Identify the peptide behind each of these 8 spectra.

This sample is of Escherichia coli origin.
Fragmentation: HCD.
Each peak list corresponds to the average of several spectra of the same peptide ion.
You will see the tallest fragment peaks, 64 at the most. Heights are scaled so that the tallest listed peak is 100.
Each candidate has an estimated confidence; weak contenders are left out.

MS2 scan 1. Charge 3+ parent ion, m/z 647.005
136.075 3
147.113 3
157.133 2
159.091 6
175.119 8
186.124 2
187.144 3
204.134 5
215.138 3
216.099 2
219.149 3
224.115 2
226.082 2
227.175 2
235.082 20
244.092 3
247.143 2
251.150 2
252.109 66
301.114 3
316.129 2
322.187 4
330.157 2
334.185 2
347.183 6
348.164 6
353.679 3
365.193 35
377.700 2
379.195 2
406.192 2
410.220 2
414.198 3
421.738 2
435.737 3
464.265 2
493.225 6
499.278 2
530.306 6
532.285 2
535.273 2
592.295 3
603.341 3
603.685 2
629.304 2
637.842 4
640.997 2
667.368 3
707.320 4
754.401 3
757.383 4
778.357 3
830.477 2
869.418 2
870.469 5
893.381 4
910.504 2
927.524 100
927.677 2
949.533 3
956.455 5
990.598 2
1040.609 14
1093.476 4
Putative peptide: KRDDIEIISDSHGLNAR
Probability correct: 90%
Fragment annotation: 175.119 -> y1; 334.185 -> y6++; 377.700 -> y7++; 379.195 -> b6++; 435.737 -> b7++; 530.306 -> y5; 535.273 -> y10++; 640.997 -> prec-H2O+++; 667.368 -> y6; 754.401 -> y7; 757.383 -> b6; 869.418 -> y8; 870.469 -> b7; 956.455 -> y9

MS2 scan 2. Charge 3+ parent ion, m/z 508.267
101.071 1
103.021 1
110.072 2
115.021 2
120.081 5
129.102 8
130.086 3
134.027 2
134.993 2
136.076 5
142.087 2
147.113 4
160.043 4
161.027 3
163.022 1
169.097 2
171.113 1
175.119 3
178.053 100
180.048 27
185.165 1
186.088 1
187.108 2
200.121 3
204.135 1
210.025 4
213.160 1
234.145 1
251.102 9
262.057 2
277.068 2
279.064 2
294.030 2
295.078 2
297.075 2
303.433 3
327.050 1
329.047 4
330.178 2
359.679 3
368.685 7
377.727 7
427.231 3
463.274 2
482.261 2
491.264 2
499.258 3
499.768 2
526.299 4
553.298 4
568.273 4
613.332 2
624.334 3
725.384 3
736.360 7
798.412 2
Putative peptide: KGGSPVSGQTAATFSK
Probability correct: 90%
Fragment annotation: 101.071 -> imm. Q; 120.081 -> imm. F; 129.102 -> y1-H2O; 130.086 -> y1-NH3; 147.113 -> y1; 169.097 -> b2-NH3; 234.145 -> y2; 330.178 -> b4; 427.231 -> b5; 482.261 -> y4; 526.299 -> b6; 553.298 -> y5; 613.332 -> b7; 624.334 -> y6; 725.384 -> y7; 798.412 -> b9

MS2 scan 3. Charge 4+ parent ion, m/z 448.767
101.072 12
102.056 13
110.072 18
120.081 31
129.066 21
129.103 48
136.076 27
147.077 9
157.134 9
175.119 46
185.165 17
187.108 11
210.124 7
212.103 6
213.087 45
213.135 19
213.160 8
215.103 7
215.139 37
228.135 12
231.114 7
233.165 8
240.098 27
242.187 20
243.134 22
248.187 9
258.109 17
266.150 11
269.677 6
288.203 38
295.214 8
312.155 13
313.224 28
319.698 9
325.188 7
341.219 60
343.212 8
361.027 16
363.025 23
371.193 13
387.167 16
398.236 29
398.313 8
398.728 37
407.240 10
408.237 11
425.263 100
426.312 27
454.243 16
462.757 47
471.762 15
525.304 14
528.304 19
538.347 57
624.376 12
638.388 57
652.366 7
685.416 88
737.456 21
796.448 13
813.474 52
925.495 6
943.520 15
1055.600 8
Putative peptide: LKALPDVLEQFIHLR
Probability correct: 99%
Fragment annotation: 101.072 -> imm. Q; 102.056 -> imm. E; 110.072 -> imm. H; 120.081 -> imm. F; 175.119 -> y1; 185.165 -> int(VL-CO); 187.108 -> int(DV-CO); 213.087 -> int(PD); 213.135 -> y3++; 213.160 -> int(VL); 215.103 -> int(DV); 215.139 -> int(LE-CO); 240.098 -> int(EQ-H2O); 242.187 -> b2; 243.134 -> int(LE); 258.109 -> int(EQ); 269.677 -> y4++; 288.203 -> y2; 295.214 -> b3-H2O; 312.155 -> int(PDV); 313.224 -> b3; 319.698 -> b6++; 343.212 -> y5++; 371.193 -> int(LEQ); 398.313 -> a4; 398.728 -> y6-NH3++; 407.240 -> y6++; 408.237 -> y3-NH3; 425.263 -> y3; 426.312 -> b4; 462.757 -> y7-H2O++; 471.762 -> y7++; 528.304 -> y8++; 538.347 -> y4; 638.388 -> b6; 685.416 -> y5; 737.456 -> b7; 796.448 -> y6-NH3; 813.474 -> y6; 925.495 -> y7-NH3; 1055.600 -> y8

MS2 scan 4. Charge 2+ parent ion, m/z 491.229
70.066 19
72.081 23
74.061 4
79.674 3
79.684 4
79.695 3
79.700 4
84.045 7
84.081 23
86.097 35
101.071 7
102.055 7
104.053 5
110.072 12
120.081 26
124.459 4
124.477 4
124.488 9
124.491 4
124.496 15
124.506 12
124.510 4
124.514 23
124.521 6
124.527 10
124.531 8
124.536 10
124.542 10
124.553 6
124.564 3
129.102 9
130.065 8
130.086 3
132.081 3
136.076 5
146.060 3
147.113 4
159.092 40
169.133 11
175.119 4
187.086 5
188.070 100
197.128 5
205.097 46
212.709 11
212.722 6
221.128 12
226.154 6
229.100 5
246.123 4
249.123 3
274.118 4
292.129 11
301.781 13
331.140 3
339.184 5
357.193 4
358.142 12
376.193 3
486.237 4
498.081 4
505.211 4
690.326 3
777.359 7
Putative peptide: KPMEFGSW
Probability correct: 99%
Fragment annotation: 70.066 -> imm. P; 84.045 -> imm. E-H2O; 84.081 -> imm. K-NH3; 102.055 -> imm. E; 104.053 -> imm. M; 120.081 -> imm. F; 159.092 -> imm. W; 187.086 -> y1-H2O; 205.097 -> y1; 226.154 -> b2; 274.118 -> y2-H2O; 292.129 -> y2; 331.140 -> y3-H2O; 339.184 -> b3-H2O; 357.193 -> b3; 358.142 -> int(PME); 486.237 -> b4; 505.211 -> int(PMEF); 690.326 -> b6; 777.359 -> b7

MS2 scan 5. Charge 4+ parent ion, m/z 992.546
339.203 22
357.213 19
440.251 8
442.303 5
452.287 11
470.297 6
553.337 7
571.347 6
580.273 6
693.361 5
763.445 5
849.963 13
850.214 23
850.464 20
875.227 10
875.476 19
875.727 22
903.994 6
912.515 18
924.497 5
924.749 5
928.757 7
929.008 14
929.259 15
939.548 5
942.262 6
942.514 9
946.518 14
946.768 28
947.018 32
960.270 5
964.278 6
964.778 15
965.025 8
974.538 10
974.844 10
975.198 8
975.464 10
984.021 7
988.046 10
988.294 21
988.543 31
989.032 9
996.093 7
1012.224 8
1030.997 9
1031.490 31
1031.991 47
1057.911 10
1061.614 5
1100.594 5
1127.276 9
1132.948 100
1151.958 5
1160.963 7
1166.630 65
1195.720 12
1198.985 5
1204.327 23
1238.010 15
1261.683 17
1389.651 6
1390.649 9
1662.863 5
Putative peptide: LAATITPQHLMFNRNHMLVGGVRPHLYC(+57.02)LPILKR
Probability correct: 90%
Fragment annotation: 339.203 -> b4-H2O; 357.213 -> b4; 440.251 -> int(ITPQ); 442.303 -> a5; 452.287 -> b5-H2O; 470.297 -> b5; 553.337 -> b6-H2O; 571.347 -> b6; 928.757 -> y31++++; 929.008 -> y31++++ isotope; 929.259 -> y31++++ 2nd isotope; 939.548 -> y16++; 946.518 -> y32++++; 946.768 -> y32++++ isotope; 947.018 -> y32++++ 2nd isotope; 964.278 -> y33++++; 974.538 -> y24+++; 988.046 -> prec-H2O++++; 988.294 -> prec-NH3++++; 988.543 -> prec-NH3++++ isotope; 996.093 -> y17++; 1012.224 -> y25+++; 1057.911 -> y26+++; 1061.614 -> y18++; 1100.594 -> y27+++; 1132.948 -> y28+++; 1166.630 -> y29+++; 1204.327 -> y30+++; 1238.010 -> y31+++; 1261.683 -> y32+++; 1662.863 -> b29-NH3++

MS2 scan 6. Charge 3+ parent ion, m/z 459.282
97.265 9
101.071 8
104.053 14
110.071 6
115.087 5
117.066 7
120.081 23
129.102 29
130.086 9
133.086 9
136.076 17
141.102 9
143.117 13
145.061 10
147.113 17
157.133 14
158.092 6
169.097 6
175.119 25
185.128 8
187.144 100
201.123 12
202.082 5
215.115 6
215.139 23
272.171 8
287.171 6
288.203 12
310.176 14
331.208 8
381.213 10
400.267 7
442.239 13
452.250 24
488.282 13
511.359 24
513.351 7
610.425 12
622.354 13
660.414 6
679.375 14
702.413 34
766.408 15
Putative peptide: KIVLGVSGGIAAYK
Probability correct: 99%
Fragment annotation: 129.102 -> y1-H2O; 130.086 -> y1-NH3; 136.076 -> imm. Y; 147.113 -> y1; 202.082 -> int(SGG); 310.176 -> y2; 381.213 -> y3; 452.250 -> y4; 511.359 -> b5; 610.425 -> b6; 622.354 -> y6; 679.375 -> y7; 766.408 -> y8

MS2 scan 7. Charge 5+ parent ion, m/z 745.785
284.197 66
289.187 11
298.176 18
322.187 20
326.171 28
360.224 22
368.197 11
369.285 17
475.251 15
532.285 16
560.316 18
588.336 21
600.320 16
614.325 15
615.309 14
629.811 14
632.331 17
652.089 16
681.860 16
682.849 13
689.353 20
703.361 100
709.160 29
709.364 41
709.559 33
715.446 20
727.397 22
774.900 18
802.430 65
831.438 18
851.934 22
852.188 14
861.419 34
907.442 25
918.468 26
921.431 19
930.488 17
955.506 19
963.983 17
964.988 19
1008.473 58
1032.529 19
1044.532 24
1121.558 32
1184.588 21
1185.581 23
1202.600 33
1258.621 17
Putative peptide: LAHQERPTAGSTLWLHLAENQLHLFDGETGQRV
Probability correct: 90%
Fragment annotation: 322.187 -> b3; 368.197 -> b6++; 560.316 -> y5; 600.320 -> b16+++; 629.811 -> y11++; 681.860 -> b13++; 689.353 -> y6; 774.900 -> b14++; 831.438 -> b15++; 861.419 -> y8; 907.442 -> y16++; 955.506 -> b25+++; 963.983 -> y17++; 1008.473 -> y9; 1032.529 -> y18++; 1044.532 -> b10-NH3; 1121.558 -> y10; 1258.621 -> y11

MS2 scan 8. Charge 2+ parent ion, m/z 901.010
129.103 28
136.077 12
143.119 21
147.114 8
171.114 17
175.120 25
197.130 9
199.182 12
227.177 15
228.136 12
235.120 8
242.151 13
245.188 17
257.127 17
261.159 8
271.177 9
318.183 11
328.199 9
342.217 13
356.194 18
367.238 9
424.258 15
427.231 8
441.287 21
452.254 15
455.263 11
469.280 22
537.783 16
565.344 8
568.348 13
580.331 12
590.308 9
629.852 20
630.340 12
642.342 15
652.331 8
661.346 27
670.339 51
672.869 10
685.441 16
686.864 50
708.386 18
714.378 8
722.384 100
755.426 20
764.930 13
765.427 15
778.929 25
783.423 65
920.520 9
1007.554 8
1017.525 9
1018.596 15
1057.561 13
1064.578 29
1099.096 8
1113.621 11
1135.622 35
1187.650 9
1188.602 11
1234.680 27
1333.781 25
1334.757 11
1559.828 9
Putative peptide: LGSQFHIPHGLANALLI
Probability correct: 99%
Fragment annotation: 143.119 -> a2; 171.114 -> b2; 227.177 -> y2-H2O; 235.120 -> int(PH); 242.151 -> int(GLA); 245.188 -> y2; 257.127 -> int(ANA); 356.194 -> int(GLAN); 537.783 -> b10++; 590.308 -> int(PHGLAN); 629.852 -> b12++; 642.342 -> a6; 652.331 -> b6-H2O; 670.339 -> b6; 686.864 -> b13++; 722.384 -> b14++; 755.426 -> a7; 778.929 -> b15++; 783.423 -> b7; 1017.525 -> b9; 1187.650 -> b11